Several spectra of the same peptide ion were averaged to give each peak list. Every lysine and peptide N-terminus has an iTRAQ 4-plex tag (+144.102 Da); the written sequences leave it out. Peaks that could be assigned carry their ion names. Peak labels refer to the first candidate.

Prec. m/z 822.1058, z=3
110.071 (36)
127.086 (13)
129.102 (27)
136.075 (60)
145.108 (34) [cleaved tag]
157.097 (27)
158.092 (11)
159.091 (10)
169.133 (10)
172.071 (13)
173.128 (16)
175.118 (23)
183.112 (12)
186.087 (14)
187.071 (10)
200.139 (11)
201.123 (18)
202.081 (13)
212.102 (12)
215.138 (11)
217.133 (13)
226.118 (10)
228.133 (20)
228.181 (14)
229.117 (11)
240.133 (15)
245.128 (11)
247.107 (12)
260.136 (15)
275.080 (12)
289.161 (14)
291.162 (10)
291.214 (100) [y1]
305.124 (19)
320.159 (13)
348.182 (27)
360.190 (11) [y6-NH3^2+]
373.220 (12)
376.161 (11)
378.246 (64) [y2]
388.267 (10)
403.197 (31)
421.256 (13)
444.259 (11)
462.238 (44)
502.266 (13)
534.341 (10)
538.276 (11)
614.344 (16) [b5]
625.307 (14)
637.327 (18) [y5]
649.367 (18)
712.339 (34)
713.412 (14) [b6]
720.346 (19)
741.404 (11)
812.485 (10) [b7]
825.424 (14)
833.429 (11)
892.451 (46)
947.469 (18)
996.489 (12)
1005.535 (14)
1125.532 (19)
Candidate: APVMAVVVNNIDTLM[+15.9949]VSGDSK [good]
PTMs: oxidation on M15 | Monoisotopic mass: 2463.2957 Da | Matched intensity: 22%

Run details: Origin (species): Plasmodium falciparum. Fragmentation used: HCD.